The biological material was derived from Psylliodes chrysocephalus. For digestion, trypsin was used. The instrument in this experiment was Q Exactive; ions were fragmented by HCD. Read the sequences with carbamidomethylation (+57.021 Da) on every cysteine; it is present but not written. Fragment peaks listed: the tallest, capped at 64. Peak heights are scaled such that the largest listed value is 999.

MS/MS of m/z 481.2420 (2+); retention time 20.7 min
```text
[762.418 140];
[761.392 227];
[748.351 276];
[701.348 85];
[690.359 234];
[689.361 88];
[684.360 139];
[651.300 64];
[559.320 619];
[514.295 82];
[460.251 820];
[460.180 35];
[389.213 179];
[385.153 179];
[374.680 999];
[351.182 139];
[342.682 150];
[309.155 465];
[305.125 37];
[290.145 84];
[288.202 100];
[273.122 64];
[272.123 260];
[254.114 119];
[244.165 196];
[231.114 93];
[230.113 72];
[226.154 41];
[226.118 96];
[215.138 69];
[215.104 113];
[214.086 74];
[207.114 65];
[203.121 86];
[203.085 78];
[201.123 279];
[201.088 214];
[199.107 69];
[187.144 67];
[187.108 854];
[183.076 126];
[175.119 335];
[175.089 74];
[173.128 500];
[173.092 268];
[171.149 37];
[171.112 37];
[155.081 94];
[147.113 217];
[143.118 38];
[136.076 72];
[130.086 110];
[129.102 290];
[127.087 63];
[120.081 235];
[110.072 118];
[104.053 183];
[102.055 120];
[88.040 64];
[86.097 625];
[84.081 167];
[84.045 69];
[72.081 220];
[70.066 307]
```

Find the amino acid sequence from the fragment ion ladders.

The precursor m/z of 481.2420 at charge 2+ translates to a neutral mass of 960.469 Da.

From a start of water plus a proton (19.018), the y ions read from the C-terminal end:
y1 175.119: +156.101 = R
y2 290.145: +115.026 = D
y3 389.213: +99.068 = V
y4 460.251: +71.038 = A
y5 559.320: +99.069 = V
y6 690.359: +131.039 = M
y7 761.392: +71.033 = A
How far from the last y ion to MH+? 200.08 = tentatively A + E, order unknown

We read the b series from the N-terminus, starting from a proton (1.007):
b2 201.088: +200.081 = tentatively A + E, order unknown
b3 272.123: +71.035 = A

So far the sequence reads [200.081]AMVAVDR, with masses in place of the unread parts.

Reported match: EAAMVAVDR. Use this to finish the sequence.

200.081: EA, 200.080 by calculation
Whole peptide: calculated 960.470 Da, measured 960.469.

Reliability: 99%
Fragment matches: y4 at 460.251, y5 at 559.320, y1 at 175.119, a2 at 173.092, b3 at 272.123, y6 at 690.359, y7 at 761.392, immonium V at 72.081, b2 at 201.088, immonium M at 104.053, y3 at 389.213, b4-H2O at 385.153, b2-H2O at 183.076, a1 at 102.055, b3-H2O at 254.114, y2 at 290.145, immonium E-H2O at 84.045, immonium D at 88.040, y2-NH3 at 273.122